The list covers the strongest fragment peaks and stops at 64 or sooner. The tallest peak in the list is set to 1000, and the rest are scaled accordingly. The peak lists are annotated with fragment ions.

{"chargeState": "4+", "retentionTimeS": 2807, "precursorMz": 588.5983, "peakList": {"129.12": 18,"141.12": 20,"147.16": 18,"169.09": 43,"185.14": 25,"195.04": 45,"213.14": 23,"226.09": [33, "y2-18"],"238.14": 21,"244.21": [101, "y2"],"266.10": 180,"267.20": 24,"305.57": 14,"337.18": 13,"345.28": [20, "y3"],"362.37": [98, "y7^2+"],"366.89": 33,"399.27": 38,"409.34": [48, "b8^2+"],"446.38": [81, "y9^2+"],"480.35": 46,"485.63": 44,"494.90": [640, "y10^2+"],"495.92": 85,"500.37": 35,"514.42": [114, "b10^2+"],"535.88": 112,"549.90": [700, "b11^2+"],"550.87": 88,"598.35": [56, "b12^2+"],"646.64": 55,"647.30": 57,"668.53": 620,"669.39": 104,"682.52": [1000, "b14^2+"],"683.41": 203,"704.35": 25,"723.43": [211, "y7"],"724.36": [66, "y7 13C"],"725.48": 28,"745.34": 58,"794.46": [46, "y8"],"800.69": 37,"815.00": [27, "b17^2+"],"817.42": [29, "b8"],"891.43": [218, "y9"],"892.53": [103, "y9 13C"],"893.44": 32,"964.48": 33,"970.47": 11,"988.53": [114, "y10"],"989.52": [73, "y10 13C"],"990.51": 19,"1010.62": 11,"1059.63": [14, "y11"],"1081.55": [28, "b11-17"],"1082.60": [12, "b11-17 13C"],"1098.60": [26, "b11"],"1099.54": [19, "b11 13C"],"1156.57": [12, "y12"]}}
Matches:
1. RRAPAPPAPLAPPAPPAPPALTPK (99%)
Calculated monoisotopic mass: 2350.3638 Da
Precursor error: +0.1 ppm
Matched intensity: 64%
Bonds covered: 11 of 23
Protein: EH domain-binding protein 1 (Ehbp1, Q69ZW3)
Location: 397-420
Organism: Mus musculus
Neutral mass: 2350.364 Da
Residues the ladder does not order: R1-A8, P9-L10, P18-L21, P23-K24

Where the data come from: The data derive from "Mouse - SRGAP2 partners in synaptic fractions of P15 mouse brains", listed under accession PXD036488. The analysed material came from Mus musculus. Sample details: strain: Swiss; material: brain synaptic membrane fraction; time: postnatal day 15; extract: co-immunoprecipitation, on-bead tryptic digest. Peptides were produced with trypsin as the protease. Instrument: Orbitrap Fusion, HCD. The fragment scans are low resolution (about ±0.5 m/z).